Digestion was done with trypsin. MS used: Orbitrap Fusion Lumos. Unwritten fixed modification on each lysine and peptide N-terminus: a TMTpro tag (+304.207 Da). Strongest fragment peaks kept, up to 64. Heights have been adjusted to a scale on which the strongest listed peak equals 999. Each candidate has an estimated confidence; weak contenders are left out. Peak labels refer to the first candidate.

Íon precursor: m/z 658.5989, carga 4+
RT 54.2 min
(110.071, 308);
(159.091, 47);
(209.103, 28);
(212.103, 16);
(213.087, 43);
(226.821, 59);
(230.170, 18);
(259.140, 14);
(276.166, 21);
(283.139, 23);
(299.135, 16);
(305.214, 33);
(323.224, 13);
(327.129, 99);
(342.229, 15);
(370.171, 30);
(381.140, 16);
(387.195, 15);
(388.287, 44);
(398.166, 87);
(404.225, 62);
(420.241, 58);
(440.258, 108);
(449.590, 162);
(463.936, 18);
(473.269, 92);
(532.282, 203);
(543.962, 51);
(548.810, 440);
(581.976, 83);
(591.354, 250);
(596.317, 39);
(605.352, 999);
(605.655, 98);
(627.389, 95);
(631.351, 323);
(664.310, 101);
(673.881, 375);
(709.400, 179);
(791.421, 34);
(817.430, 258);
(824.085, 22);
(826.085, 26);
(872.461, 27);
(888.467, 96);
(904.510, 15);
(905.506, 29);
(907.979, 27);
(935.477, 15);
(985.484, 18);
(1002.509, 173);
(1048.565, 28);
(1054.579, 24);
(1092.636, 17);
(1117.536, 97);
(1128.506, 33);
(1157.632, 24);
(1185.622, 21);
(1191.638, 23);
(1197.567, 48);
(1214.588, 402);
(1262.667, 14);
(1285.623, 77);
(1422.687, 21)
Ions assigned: y2 276.166, y3 404.225, y4 532.282, y5 631.351, y6 817.430, y7 888.467, y8 1002.509, y9 1117.536, y10 1214.588, y11 1285.623, y12 1422.687, b1 420.241, b3 664.310, b4++ 548.810, b5++ 605.352, b6++ 673.881, b6+++ 449.590, b7++ 709.400, b7+++ 473.269, b9+++ 543.962, b10++ 872.461, b10+++ 581.976, b11++ 907.979, b11+++ 605.655, y2-NH3 259.140, y3-NH3 387.195, y8-NH3 985.484, y10-NH3 1197.567, int HA 209.103, int PD 213.087, int PDN 327.129, int APDN 398.166, immonium H 110.071, immonium W 159.091, cleaved tag 305.214
Likeliest peptide: DEDKLHAPDNAWVQQTR
Probability correct: 0.99
Molecular formula: C102[13C]14H181N29[15N]4O36
Calculated mass: 2630.3698 Da
Share of listed intensity explained: 83%
Order not fixed by the main ion series: E2-D3, T16-R17